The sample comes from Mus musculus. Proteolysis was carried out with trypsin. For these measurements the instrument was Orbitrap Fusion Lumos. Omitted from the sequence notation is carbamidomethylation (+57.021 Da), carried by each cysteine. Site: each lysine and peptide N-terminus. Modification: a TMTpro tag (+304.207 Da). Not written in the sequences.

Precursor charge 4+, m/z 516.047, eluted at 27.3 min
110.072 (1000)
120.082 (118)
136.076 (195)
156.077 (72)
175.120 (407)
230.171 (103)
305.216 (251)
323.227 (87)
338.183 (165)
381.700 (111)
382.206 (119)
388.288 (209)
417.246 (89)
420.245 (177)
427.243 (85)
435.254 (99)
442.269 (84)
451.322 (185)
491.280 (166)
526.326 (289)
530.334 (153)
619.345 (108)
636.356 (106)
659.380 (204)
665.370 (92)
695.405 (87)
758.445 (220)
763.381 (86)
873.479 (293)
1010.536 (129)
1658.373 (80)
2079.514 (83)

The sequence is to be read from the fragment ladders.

A precursor at m/z 516.047 with charge 4+ means a neutral mass of 2060.159 Da.

The y series goes from the C-terminus, and its starting value is water plus a proton (19.018):
y1 175.120: +156.102 = R
y3 417.246: +242.126 = tentatively E + L/I, order unknown
y4 530.334: +113.088 = L/I
y5 659.380: +129.046 = E
y6 758.445: +99.065 = V
y7 873.479: +115.034 = D
y8 1010.536: +137.057 = H
Subtracting the last y ion from MH+: 1050.63 = an open gap

Series: b; read from: N-terminus; start: a proton (1.007):
b1 420.245: +419.238 = D with the terminal +304.21
b2 491.280: +71.035 = A
b3 619.345: +128.065 = Q

The complement of y 1010.536 lies 432.29 from b 619.345: K(+304.21)

The steps fix DAQKHDVEL[242.126 Da]R, where a mass stands for residues that they leave open. L stands for leucine or isoleucine, which have the same mass.

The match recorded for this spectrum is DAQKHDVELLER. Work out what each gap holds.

The gap of 242.126 is LE, calculated 242.127.
Total: 2060.151 Da calculated, 2060.159 Da from the precursor.

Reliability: confident, 99%
Peak assignments:
Imm-H: 110.072
y1: 175.120
tag ion: 305.216
y3: 417.246
b1: 420.245
b6^3: 435.254
b2: 491.280
b4^2: 526.326
y4: 530.334
b3: 619.345
y5: 659.380
y6: 758.445
y7: 873.479
y8: 1010.536